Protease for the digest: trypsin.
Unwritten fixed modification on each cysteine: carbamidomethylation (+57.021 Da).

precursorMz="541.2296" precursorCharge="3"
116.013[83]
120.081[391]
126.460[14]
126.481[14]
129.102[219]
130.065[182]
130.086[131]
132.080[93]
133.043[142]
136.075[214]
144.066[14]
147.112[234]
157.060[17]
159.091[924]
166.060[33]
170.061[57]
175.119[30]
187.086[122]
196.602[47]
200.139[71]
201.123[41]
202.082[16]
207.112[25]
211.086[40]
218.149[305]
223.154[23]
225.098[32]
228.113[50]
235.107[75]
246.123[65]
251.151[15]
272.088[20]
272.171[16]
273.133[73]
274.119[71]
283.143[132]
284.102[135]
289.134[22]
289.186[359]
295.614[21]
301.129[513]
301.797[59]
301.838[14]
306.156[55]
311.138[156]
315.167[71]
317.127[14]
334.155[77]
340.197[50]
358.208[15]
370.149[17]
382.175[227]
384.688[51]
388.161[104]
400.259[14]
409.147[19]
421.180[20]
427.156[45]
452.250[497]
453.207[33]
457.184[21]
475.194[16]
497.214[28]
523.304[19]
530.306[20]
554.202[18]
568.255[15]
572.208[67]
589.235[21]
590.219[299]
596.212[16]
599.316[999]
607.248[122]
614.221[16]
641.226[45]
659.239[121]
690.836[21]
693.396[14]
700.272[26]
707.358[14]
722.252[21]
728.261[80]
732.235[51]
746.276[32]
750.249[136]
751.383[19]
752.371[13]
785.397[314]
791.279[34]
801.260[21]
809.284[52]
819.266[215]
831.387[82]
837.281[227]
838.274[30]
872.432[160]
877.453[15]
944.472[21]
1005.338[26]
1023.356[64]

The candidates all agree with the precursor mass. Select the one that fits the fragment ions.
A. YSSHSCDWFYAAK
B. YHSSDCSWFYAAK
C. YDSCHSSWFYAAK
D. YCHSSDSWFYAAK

B = YHSSDCSWFYAAK.

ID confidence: confident, 99%
Matched peaks:
- y1, 147.11
- y2, 218.15
- y3, 289.19
- y4, 452.25
- y5, 599.32
- y6, 785.40
- y7, 872.43
- b2, 301.13
- b3, 388.16
- b4, 475.19
- b5, 590.22
- b5++, 295.61
- b6, 750.25
- b7, 837.28
- b8, 1023.36
- y1-H2O, 129.10
- y1-NH3, 130.09
- y2-H2O, 200.14
- y2-NH3, 201.12
- y6-NH3++, 384.69
- b3-H2O, 370.15
- b4-H2O, 457.18
- b5-H2O, 572.21
- b6-H2O, 732.24
- b7-H2O, 819.27
- a2, 273.13
- a6, 722.25
- a7, 809.28
- YA-CO internal, 207.11
- HS internal, 225.10
- YA internal, 235.11
- SW-CO internal, 246.12
- SW internal, 274.12
- FY-CO internal, 283.14
- FY internal, 311.14
- WF internal, 334.16
- FYA internal, 382.18
- HSSD internal, 427.16
- WFY internal, 497.21
- WFYA internal, 568.26
- immonium F, 120.08
- immonium C(cam), 133.04
- immonium Y, 136.08
- immonium W, 159.09